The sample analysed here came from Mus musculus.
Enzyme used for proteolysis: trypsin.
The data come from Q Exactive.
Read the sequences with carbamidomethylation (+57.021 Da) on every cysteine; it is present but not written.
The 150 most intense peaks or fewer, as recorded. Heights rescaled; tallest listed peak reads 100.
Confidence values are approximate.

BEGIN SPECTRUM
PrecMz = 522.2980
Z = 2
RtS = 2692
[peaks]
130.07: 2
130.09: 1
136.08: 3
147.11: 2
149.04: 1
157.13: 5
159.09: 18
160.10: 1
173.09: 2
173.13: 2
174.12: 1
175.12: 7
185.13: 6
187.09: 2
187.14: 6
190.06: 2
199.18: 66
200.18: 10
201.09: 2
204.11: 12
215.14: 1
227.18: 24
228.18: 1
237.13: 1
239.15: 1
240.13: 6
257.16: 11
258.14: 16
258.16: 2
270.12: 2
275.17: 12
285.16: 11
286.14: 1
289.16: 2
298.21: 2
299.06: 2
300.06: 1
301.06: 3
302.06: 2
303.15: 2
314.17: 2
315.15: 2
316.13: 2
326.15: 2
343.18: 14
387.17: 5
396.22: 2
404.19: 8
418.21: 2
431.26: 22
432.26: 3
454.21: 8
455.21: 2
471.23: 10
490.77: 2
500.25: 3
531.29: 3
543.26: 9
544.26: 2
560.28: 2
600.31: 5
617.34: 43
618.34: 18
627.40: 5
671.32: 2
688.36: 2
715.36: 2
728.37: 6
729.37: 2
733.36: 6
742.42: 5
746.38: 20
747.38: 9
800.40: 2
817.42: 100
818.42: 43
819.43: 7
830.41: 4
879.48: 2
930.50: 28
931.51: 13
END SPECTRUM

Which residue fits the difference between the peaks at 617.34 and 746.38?
Subtraction gives 129.04, which matches the residue mass of glutamate (E) (129.04).

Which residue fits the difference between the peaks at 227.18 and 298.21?
Spacing 71.03 -> alanine (A), residue mass 71.04.

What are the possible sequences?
{"ILAEWK(fo)QK": 0.90}

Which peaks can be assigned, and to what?
mz,ion
130.09,y1-NH3
147.11,y1
157.13,internal-LA-CO
159.09,immonium W
160.10,immonium W+i
173.09,internal-AE-CO
185.13,internal-LA
199.18,a2
200.18,a2+i
201.09,internal-AE
227.18,b2
228.18,b2+i
257.16,y2-H2O
258.14,y2-NH3
258.16,y2-H2O+i
275.17,y2
285.16,internal-K(fo)Q
298.21,b3
314.17,internal-LAE
316.13,internal-EW
343.18,internal-WK(fo)
387.17,internal-AEW
431.26,y3
432.26,y3+i
471.23,internal-WK(fo)Q
500.25,internal-LAEW
543.26,internal-AEWK(fo)
544.26,internal-AEWK(fo)+i
600.31,y4-NH3
617.34,y4
618.34,y4+i
728.37,y5-H2O
746.38,y5
747.38,y5+i
800.40,y6-NH3
817.42,y6
818.42,y6+i
819.43,y6+2i
879.48,b7-H2O
930.50,y7
931.51,y7+i

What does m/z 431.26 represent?
Identity of m/z 431.26: y3 - the last 3 residues (KQK), charge 1+.

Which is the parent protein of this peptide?
Myosin-2 (Myh2, G3UW82), residues 1459 to 1466; the same sequence is also encoded elsewhere (other genes: 3).